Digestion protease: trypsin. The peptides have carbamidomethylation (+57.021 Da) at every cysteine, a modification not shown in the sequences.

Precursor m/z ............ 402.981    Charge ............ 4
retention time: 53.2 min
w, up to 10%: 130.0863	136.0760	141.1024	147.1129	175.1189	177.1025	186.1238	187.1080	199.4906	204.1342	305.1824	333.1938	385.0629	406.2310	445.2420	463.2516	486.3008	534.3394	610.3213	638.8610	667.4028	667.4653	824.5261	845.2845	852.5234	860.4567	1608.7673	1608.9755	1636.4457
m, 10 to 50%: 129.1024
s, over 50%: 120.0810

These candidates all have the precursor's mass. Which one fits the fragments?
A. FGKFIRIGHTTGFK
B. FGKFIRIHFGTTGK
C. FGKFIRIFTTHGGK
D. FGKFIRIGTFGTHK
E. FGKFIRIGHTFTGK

Candidate B, FGKFIRIHFGTTGK. b and y ions matched in the spectrum: 4 for A, 9 for B, 5 for C, 4 for D and 6 for E.

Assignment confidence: 0.99
Marked peaks: 120.0810 imm F, 129.1024 y1-H2O+, 463.2516 y5+, 130.0863 y1-NH3+, 186.1238 y2-H2O+, 204.1342 y2+, 147.1129 y1+, 305.1824 y3+, 610.3213 y6+, 445.2420 y5-H2O+, 177.1025 a2+, 406.2310 y4+, 333.1938 b3+, 860.4567 y8+, 187.1080 y2-NH3+, 638.8610 y11++